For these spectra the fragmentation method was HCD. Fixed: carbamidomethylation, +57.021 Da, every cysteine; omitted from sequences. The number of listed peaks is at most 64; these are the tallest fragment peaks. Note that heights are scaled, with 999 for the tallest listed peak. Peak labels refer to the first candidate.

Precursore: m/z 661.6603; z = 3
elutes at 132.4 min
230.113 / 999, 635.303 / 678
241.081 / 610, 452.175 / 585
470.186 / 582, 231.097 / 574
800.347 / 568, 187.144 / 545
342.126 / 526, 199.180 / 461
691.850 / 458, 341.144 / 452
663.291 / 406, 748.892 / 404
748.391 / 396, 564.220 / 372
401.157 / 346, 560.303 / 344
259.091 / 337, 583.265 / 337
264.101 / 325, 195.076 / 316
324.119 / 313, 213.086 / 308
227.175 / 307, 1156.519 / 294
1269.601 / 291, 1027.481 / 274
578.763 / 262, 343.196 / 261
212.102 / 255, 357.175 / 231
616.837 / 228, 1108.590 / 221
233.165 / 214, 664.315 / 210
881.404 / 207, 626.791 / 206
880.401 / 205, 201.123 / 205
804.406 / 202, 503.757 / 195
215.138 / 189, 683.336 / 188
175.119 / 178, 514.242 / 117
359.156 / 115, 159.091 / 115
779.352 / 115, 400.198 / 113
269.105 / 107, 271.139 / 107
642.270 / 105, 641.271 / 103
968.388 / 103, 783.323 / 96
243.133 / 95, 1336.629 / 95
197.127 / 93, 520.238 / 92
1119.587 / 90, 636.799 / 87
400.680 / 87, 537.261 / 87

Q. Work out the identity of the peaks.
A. 264.101 is y2 +MN; 401.157 is y3 +H; 564.220 is y4 +Y; 663.291 is y5 +V; 800.347 is y6 +H; 400.680 is y6^2+; 1027.481 is y8 +NL; 514.242 is y8^2+; 1156.519 is y9 +E; 578.763 is y9^2+; 1269.601 is y10 +L; 635.303 is y10^2+; 691.850 is y11^2+ +L; 748.391 is y12^2+ +L; 259.091 is b2 +EE; 783.323 is y6-NH3; 626.791 is y10-NH3^2+; 683.336 is y11-NH3^2+; 241.081 is b2-H2O; 342.126 is b3-H2O; 470.186 is b4-H2O; 583.265 is b5-H2O; 231.097 is a2; 199.180 is int LL-CO; 212.102 is int TQ-H2O; 215.138 is int LE-CO; 227.175 is int LL; 230.113 is int TQ; 243.133 is int LE; 269.105 is int HM; 341.144 is int ETQ-H2O; 343.196 is int TQL; 357.175 is int LEN; 359.156 is int ETQ; 400.198 is int HVY; 748.892 is y12^2+ M+1

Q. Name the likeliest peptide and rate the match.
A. EETQLLLENLHVYHMN, almost certain

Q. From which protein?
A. Origin recognition complex subunit 3 (ORC3, Q9UBD5), residues 396 to 411.